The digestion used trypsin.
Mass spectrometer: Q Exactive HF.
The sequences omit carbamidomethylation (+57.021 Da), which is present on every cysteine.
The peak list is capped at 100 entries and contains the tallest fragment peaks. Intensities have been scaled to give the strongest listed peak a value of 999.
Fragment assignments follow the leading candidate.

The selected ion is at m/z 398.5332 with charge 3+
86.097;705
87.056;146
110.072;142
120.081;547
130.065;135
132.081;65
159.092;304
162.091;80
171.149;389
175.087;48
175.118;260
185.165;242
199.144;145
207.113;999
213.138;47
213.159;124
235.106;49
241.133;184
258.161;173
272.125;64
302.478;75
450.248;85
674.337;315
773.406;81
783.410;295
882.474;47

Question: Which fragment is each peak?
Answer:
  175.118 y1
  450.248 y3
  674.337 y5
  773.406 y6
  235.106 b2
  207.113 a2
  110.072 immonium H
  120.081 immonium F
  159.092 immonium W

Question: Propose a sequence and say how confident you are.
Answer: SFWVSHFQR [0.99]